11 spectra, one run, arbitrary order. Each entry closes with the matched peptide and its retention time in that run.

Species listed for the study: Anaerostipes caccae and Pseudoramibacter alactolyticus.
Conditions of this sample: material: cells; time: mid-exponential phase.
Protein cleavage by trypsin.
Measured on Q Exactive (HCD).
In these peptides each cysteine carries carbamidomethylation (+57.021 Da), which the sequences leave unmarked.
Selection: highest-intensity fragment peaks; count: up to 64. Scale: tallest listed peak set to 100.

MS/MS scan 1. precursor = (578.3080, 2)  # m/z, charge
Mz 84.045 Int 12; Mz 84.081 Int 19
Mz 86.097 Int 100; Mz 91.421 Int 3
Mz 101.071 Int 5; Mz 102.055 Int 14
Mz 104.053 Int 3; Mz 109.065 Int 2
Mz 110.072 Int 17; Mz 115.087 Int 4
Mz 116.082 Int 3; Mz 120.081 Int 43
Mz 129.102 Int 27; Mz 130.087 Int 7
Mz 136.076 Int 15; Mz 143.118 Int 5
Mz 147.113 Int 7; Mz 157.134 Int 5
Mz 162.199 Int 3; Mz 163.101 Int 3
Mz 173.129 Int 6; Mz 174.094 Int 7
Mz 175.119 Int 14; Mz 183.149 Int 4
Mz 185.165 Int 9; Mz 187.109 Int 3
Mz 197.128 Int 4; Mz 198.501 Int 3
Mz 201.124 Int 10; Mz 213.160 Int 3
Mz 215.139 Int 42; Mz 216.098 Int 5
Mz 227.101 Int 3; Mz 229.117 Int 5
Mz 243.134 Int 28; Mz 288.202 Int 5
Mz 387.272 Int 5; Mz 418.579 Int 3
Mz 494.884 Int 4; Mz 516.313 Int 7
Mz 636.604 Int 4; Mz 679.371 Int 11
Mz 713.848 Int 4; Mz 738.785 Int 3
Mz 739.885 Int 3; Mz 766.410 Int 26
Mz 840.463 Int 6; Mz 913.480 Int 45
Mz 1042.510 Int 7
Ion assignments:
ion	m/z
y1	175.12
y2	288.20
y3	387.27
y4	516.31
y5	679.37
y6	766.41
y7	913.48
y8	1042.51
b2	243.13
a2	215.14
int VI-CO	185.17
int EV-CO	201.12
int VI	213.16
int EV	229.12
Imm-E-H2O	84.05
Imm-L/I	86.10
Imm-E	102.06
Imm-F	120.08
Imm-Y	136.08
Peptide candidates:
* LEFSYEVIR (confidence 99%)
Eluted at 39.7 min

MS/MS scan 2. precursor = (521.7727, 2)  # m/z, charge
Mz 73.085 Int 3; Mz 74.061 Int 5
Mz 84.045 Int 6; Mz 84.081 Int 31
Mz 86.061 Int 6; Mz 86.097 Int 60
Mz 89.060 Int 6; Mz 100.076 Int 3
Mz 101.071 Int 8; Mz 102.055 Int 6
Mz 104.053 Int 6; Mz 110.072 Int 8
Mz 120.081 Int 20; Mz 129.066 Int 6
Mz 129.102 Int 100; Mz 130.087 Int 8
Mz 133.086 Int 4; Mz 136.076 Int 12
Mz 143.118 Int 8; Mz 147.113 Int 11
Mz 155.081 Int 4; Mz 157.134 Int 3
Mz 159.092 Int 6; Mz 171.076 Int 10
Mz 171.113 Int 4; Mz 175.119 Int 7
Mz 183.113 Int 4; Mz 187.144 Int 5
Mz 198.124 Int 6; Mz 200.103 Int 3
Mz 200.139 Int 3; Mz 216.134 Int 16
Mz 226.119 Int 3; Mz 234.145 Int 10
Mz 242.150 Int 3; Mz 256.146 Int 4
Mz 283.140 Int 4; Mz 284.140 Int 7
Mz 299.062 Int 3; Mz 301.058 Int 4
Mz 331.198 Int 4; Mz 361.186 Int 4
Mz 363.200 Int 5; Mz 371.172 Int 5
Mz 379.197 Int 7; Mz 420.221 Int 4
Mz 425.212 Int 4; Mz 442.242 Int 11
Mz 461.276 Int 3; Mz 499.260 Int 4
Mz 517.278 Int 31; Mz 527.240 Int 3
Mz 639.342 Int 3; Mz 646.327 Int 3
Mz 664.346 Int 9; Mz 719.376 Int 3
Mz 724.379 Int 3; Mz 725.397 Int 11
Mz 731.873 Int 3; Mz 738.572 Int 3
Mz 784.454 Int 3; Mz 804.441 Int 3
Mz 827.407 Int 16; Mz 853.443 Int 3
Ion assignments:
ion	m/z
y1	147.11
y2	234.15
y3	420.22
y4	517.28
y5	664.35
y6	827.41
b2	216.13
b3	379.20
y1-H2O	129.10
y1-NH3	130.09
b2-H2O	198.12
b3-H2O	361.19
int PWS	371.17
Imm-K-NH3	84.08
Imm-F	120.08
Imm-Y	136.08
Imm-W	159.09
Peptide candidates:
* SKYFPWSK (confidence 99%)
Eluted at 28.5 min

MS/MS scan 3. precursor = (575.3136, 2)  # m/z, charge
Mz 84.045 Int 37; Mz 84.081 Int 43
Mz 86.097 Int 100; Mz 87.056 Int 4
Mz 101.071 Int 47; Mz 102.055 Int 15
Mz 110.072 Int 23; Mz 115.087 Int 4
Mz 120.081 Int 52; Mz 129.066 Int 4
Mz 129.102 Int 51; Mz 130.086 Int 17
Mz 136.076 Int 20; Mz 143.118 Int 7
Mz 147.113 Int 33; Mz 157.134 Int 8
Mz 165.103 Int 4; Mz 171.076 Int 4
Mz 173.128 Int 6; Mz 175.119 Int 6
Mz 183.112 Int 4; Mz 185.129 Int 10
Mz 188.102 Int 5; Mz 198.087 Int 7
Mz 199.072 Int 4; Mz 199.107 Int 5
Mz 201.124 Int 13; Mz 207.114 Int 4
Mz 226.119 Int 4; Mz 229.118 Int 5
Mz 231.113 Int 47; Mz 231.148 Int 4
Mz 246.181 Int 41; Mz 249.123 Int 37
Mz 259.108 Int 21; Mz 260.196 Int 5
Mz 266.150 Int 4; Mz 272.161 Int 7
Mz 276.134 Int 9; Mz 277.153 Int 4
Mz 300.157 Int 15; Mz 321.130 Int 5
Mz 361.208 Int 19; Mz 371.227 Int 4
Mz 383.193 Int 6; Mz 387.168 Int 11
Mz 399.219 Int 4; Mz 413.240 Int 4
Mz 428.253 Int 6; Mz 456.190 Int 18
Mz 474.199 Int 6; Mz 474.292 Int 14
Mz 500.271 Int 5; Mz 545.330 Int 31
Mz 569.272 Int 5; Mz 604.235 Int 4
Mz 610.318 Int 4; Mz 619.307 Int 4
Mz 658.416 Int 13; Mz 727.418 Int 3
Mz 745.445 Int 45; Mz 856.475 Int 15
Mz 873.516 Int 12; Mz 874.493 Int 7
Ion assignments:
ion	m/z
y1	147.11
y2	246.18
y3	361.21
y4	474.29
y5	545.33
y6	658.42
y7	745.45
y1-H2O	129.10
y1-NH3	130.09
y8-NH3	856.48
y8-H2O^2	428.25
b2-H2O	259.11
b3-H2O	387.17
b4-H2O	474.20
a1	102.06
a2	249.12
int LA-CO	157.13
int SL-CO	173.13
int SL-H2O	183.11
int LA	185.13
int SL	201.12
int LD	229.12
int SLA	272.16
int FQ	276.13
int ALD	300.16
int LALD	413.24
Imm-E-H2O	84.05
Imm-K-NH3	84.08
Imm-L/I	86.10
Imm-Q	101.07
Imm-F	120.08
Peptide candidates:
* EFQSLALDVK (confidence 99%)
Eluted at 35.1 min

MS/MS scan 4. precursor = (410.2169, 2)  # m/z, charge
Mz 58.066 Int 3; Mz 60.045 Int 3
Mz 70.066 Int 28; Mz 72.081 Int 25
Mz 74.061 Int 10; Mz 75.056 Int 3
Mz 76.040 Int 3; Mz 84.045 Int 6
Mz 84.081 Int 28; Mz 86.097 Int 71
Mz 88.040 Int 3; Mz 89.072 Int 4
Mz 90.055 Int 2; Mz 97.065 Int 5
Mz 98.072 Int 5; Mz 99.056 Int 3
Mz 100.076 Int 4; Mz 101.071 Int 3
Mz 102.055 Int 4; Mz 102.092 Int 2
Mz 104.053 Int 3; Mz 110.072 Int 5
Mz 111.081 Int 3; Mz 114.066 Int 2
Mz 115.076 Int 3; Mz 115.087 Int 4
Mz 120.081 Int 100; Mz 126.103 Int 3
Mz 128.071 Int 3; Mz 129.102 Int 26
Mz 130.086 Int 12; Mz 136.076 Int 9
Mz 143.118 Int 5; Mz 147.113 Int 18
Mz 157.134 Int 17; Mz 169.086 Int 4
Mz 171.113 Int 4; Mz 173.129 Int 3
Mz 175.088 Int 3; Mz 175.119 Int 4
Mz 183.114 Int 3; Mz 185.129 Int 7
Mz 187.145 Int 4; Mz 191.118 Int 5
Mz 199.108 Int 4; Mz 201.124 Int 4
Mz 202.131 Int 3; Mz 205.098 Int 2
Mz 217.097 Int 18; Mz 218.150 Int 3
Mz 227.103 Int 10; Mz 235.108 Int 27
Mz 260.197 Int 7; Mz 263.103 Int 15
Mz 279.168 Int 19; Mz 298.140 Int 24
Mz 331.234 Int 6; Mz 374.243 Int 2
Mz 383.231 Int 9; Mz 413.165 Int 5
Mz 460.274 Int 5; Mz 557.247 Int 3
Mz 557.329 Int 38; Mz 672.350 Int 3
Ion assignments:
ion	m/z
y1	147.11
y2	260.20
y3	331.23
y4	460.27
y5	557.33
y5^2	279.17
y6	672.35
b2	263.10
y1-H2O	129.10
y1-NH3	130.09
a2	235.11
int AI-CO	157.13
int AI	185.13
int PE-CO	199.11
int PE	227.10
int PEA	298.14
int DPEA	413.17
Imm-P	70.07
Imm-E-H2O	84.05
Imm-K-NH3	84.08
Imm-L/I	86.10
Imm-D	88.04
Imm-E	102.06
Imm-F	120.08
Peptide candidates:
* FDPEAIK (confidence 99%)
Eluted at 22.1 min

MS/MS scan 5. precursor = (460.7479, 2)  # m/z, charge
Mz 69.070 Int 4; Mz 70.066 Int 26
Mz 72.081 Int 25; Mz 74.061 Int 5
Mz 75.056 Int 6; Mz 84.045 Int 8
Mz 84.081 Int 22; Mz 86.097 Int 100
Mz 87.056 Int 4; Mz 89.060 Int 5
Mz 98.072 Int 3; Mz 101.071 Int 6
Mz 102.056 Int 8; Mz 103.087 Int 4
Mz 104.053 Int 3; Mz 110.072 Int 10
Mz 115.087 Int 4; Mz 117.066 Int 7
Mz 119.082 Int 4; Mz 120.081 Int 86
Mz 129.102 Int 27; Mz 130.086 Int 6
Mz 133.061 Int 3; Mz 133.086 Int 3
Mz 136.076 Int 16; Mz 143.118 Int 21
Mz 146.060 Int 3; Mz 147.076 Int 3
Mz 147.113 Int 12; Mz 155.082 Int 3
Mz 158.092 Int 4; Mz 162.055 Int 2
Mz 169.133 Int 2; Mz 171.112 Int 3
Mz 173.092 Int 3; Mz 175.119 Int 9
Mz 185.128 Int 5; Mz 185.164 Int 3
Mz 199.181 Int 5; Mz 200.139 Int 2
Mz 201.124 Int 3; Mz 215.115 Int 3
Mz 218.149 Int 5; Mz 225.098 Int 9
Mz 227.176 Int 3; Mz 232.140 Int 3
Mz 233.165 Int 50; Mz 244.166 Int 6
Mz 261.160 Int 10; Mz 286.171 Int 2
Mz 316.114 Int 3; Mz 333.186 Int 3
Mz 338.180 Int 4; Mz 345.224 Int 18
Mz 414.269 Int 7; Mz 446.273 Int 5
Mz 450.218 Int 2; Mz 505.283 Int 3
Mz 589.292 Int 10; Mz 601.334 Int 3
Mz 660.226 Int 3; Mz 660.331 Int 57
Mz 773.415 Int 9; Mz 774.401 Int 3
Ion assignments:
ion	m/z
y1	175.12
y2	232.14
y3	345.22
y5	589.29
y6	660.33
y7	773.42
b2	261.16
y1-NH3	158.09
y2-NH3	215.12
a2	233.17
int LG-CO	143.12
int LG	171.11
int LA	185.13
int AED	316.11
Imm-E-H2O	84.05
Imm-L/I	86.10
Imm-E	102.06
Imm-F	120.08
Peptide candidates:
* FLAEDLGR (confidence 99%)
Eluted at 26.7 min

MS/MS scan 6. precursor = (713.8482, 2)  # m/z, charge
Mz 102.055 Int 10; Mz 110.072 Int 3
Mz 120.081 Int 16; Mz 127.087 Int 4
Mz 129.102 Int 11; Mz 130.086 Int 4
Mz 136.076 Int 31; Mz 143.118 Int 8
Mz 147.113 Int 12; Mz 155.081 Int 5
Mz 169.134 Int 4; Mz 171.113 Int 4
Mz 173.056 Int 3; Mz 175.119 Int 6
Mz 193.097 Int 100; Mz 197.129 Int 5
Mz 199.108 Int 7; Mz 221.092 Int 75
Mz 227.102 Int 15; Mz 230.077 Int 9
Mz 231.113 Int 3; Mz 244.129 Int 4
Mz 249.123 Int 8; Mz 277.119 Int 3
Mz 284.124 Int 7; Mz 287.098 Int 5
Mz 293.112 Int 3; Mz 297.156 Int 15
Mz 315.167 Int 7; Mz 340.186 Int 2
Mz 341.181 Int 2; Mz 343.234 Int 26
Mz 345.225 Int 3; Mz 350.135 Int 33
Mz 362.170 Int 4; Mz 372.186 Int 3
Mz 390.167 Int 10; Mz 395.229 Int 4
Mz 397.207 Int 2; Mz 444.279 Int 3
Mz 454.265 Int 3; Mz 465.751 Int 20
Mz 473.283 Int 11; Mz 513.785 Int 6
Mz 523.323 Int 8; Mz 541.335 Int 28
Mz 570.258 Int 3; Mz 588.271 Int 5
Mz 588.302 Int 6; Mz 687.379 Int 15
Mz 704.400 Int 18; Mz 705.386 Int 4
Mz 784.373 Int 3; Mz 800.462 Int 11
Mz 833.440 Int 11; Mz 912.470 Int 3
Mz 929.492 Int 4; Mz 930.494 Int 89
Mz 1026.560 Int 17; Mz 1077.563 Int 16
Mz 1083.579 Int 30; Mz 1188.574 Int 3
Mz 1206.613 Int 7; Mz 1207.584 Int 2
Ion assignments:
ion	m/z
y1	147.11
y3	343.23
y4	444.28
y5	541.34
y6	704.40
y7	833.44
y8	930.49
y8^2	465.75
y9	1077.56
y10	1206.61
b2	221.09
b3	350.14
y1-H2O	129.10
y1-NH3	130.09
y5-H2O	523.32
a2	193.10
int PV-CO	169.13
int PT-CO	171.11
int PV	197.13
int PT	199.11
int PE	227.10
int EF-CO	249.12
int EF	277.12
int YE	293.11
int YPT	362.17
int PEY	390.17
int PTPV	395.23
int PEYPT	588.27
Imm-E	102.06
Imm-F	120.08
Imm-Y	136.08
Peptide candidates:
* GYEFPEYPTPVK (confidence 99%)
Eluted at 36.5 min

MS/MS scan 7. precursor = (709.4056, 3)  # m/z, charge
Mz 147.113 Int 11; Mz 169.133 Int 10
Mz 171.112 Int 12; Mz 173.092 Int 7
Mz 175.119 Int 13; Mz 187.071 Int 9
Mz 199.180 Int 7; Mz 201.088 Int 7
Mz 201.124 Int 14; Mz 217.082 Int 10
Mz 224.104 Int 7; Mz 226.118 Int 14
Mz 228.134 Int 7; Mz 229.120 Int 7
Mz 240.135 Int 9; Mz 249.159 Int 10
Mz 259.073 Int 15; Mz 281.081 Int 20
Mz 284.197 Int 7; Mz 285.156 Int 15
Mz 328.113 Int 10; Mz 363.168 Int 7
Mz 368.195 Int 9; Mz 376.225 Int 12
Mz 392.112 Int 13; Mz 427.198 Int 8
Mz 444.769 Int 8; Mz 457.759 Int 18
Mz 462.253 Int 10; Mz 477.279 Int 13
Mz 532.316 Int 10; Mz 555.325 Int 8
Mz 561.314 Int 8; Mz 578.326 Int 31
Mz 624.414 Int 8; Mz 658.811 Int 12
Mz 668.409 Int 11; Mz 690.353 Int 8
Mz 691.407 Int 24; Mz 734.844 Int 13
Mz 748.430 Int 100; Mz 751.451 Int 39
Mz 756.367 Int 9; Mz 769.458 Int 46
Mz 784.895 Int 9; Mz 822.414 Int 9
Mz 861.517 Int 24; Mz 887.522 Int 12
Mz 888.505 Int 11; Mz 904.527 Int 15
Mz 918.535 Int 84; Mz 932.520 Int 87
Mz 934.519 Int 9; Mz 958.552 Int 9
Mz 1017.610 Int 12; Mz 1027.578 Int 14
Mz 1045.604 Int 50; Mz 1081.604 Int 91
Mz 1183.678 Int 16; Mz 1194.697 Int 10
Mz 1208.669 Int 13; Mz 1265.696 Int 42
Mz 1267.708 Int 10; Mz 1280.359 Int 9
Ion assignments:
ion	m/z
y1	175.12
y4	477.28
y5	578.33
y6	691.41
y7	748.43
y8	861.52
y9	918.54
y10	1081.60
b5	555.33
b6	668.41
b7	769.46
b8	932.52
b9	1045.60
b10	1208.67
b11	1265.70
b3-NH3	368.20
b7-H2O	751.45
b7-H2O^2	376.23
b8-H2O^2	457.76
a8	904.53
a9	1017.61
int IG	171.11
int VE-CO	201.12
int GIG	228.13
int VE	229.12
int IGL	284.20
Peptide candidates:
* RVEIGLTYIYGIGLTSSKR (confidence 99%)
Eluted at 47.7 min

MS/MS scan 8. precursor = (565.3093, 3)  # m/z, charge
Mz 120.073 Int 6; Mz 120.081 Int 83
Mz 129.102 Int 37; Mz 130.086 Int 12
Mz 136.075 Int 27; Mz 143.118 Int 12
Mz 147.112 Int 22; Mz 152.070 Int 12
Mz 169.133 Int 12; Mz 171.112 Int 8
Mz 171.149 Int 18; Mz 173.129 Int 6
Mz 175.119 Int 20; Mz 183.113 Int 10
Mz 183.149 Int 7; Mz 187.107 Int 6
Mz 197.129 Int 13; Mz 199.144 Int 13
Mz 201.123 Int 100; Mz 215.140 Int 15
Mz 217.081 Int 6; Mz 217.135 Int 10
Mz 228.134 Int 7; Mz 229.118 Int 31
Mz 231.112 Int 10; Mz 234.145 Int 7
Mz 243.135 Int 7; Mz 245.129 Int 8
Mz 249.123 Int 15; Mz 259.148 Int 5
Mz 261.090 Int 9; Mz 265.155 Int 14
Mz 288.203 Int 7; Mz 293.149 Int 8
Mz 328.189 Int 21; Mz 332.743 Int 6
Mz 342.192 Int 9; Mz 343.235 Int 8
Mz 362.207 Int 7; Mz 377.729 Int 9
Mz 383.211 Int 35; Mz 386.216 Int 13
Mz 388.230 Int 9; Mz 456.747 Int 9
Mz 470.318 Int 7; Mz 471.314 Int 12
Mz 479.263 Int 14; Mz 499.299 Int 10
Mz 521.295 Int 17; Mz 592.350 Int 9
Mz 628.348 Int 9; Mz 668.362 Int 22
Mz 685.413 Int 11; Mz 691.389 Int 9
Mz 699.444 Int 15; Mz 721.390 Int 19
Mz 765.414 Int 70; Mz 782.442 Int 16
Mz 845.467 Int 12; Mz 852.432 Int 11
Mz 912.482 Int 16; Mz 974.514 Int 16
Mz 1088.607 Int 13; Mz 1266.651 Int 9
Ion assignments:
ion	m/z
y1	147.11
y2	234.15
y5	521.30
y6	668.36
y7	765.41
y7^2	383.21
y8	912.48
y8^2	456.75
b2	228.13
b6^2	342.19
b7	782.44
y1-H2O	129.10
y1-NH3	130.09
Imm-F	120.08
Peptide candidates:
* LNKETPVFPFSSLSK (confidence 99%)
Eluted at 41.7 min

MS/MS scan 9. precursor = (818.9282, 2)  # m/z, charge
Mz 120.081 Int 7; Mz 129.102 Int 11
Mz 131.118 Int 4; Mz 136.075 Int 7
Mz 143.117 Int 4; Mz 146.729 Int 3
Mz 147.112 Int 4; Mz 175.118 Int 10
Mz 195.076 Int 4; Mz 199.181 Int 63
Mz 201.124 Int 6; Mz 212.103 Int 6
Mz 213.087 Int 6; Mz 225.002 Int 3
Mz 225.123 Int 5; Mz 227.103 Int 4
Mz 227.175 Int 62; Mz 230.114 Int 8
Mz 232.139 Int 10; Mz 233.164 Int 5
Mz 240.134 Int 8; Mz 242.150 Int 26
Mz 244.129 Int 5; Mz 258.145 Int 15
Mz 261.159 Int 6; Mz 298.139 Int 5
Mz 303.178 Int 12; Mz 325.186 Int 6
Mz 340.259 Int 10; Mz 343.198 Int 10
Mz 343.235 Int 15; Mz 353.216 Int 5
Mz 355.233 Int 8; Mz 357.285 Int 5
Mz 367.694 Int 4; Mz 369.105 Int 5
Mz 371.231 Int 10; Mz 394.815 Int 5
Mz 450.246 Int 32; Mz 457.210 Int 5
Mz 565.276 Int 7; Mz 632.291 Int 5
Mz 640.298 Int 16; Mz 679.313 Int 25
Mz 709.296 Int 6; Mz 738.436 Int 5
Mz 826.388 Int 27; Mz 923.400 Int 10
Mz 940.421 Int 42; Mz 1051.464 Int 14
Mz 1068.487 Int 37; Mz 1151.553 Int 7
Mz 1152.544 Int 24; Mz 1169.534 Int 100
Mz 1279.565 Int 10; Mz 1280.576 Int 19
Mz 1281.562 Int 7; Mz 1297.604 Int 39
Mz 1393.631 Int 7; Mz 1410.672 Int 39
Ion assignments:
ion	m/z
y1	175.12
y2	232.14
y3	303.18
y4	450.25
y5	565.28
y6	679.31
y7	826.39
y8	940.42
y9	1068.49
y10	1169.53
y11	1297.60
y12	1410.67
b2	227.18
b3	340.26
y8-NH3	923.40
y9-NH3	1051.46
y11-H2O	1279.57
y11-NH3	1280.58
y11-H2O^2	640.30
y12-NH3	1393.63
a2	199.18
int QT-H2O	212.10
int QT	230.11
int LQ	242.15
int LQT-H2O	325.19
int LQT	343.20
int ILQ	355.23
Imm-F	120.08
Peptide candidates:
* IILQTQNFNDFAGR (confidence 99%)
Eluted at 40.3 min

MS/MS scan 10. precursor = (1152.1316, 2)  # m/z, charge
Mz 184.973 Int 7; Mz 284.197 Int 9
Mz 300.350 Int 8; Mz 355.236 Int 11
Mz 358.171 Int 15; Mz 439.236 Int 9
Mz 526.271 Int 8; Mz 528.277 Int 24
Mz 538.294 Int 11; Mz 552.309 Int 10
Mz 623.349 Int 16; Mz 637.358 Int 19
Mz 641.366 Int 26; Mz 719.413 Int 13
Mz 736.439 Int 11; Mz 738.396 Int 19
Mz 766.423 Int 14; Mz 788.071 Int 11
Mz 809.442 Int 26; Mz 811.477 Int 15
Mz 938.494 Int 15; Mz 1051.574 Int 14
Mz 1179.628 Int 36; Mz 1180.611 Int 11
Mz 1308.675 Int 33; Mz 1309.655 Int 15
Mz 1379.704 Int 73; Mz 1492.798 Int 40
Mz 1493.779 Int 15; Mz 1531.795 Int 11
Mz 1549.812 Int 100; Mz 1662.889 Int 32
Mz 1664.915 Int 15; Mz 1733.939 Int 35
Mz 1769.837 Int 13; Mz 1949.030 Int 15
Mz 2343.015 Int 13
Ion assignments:
ion	m/z
y4	538.29
y5	637.36
y6	738.40
y7	809.44
y8	938.49
y9	1051.57
y11	1179.63
y12	1308.68
y13	1379.70
y14	1492.80
y15	1549.81
y16	1662.89
y17	1733.94
y19	1949.03
b3	284.20
b4	355.24
b7	641.37
b9	811.48
y15-H2O	1531.80
b6-H2O	552.31
b7-H2O	623.35
b8-H2O	736.44
int ASQA	358.17
Peptide candidates:
* IGIASQALGLAEGALEATVEYVK (confidence 99%)
Eluted at 88.4 min

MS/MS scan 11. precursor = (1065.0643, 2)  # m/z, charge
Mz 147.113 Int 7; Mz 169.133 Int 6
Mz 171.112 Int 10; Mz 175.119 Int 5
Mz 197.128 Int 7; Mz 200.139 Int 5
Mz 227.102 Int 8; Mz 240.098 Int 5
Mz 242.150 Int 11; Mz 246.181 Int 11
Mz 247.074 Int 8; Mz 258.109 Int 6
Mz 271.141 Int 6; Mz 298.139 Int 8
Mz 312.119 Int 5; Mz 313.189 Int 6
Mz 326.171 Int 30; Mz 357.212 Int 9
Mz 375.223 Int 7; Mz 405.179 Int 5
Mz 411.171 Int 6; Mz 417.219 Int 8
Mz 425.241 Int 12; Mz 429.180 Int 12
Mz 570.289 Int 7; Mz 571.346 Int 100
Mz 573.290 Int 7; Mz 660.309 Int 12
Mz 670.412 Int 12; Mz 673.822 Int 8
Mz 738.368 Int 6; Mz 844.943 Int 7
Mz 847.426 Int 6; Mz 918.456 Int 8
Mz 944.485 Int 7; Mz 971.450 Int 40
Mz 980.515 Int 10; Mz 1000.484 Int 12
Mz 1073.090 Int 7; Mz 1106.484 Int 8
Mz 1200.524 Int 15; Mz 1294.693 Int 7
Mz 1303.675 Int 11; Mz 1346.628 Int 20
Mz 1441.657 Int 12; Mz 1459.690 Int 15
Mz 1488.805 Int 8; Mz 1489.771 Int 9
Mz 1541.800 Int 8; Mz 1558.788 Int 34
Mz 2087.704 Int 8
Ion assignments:
ion	m/z
y1	147.11
y2	246.18
y3	375.22
y5	571.35
y6	670.41
y11	1303.68
y13	1488.81
y15^2	844.94
y17^2	944.49
b2	171.11
b3	242.15
b4	313.19
b6	570.29
b13	1346.63
b13^2	673.82
b14	1459.69
b15	1558.79
y3-H2O	357.21
y14-H2O	1541.80
int VP-CO	169.13
int VP	197.13
int QE-H2O	240.10
int QE	258.11
int AAQ	271.14
int PVE	326.17
int VPVE	425.24
Peptide candidates:
* AVAAQEAGKFDEEIVPVEVK (confidence 99%)
Eluted at 38.7 min